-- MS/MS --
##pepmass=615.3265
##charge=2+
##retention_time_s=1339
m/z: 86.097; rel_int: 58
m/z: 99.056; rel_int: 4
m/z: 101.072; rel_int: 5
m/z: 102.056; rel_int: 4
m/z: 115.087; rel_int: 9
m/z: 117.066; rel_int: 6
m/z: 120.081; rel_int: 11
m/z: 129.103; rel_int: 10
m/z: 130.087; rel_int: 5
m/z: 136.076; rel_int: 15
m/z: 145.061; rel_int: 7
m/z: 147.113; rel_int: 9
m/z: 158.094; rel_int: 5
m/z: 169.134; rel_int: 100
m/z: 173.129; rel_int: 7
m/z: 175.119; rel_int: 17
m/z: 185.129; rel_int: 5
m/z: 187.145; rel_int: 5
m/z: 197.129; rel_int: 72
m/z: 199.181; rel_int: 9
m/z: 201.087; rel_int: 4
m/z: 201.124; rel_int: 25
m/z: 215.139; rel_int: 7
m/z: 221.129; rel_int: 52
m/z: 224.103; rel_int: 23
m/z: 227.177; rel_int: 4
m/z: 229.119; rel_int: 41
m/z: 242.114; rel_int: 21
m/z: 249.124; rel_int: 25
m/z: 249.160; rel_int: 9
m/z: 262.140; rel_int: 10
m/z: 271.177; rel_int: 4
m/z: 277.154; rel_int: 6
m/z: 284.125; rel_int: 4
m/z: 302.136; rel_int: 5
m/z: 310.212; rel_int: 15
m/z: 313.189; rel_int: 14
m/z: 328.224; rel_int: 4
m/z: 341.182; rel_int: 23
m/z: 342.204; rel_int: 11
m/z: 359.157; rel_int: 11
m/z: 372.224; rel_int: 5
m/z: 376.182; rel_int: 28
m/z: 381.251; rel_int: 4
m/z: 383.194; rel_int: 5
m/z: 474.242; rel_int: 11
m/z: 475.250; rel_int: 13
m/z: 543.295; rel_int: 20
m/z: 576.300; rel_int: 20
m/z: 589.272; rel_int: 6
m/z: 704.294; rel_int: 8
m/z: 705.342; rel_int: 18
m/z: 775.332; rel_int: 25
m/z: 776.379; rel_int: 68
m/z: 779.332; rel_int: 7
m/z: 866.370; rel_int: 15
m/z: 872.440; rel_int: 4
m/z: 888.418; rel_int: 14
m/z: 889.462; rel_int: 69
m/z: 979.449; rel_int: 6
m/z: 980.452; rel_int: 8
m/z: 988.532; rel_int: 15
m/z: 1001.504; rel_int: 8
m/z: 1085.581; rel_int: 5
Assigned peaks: 147.113 y1+, 262.140 y2+, 376.182 y3+, 475.250 y4+, 576.300 y5+, 705.342 y6+, 776.379 y7+, 889.462 y8+, 988.532 y9+, 1085.581 y10+, 543.295 y10++, 145.061 b2+, 242.114 b3+, 341.182 b4+, 129.103 y1-H2O+, 130.087 y1-NH3+, 359.157 y3-NH3+, 872.440 y8-NH3+, 224.103 b3-H2O+, 117.066 a2+, 313.189 a4+, 169.134 int. PV-CO, 173.129 int. TV-CO, 185.129 int. IA, 197.129 int. PV, 201.087 int. AE, 201.124 int. TV, 284.125 int. AET-H2O, 302.136 int. AET, 310.212 int. PVI, 381.251 int. PVIA, 86.097 Imm-L/I, 102.056 Imm-E
Best hit: GSPVIAETVNDK
ID confidence: near certain
Modifications: none; Formula: C52H88N14O20; Calculated mass: 1228.6299 Da; Precursor mass error: +6.9 ppm; Backbone bonds with an ion: 10 of 11; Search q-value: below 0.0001; Measured neutral mass: 1228.638 Da; Residues the ladder does not order: G1-S2

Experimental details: The runs appear to be proteomic (1 µg total) injections of what may be sand samples, possibly extracted with acetic acid. They fall into two groups (e1 and e2) with three runs each. The sample was digested using trypsin. Fragmentation by HCD.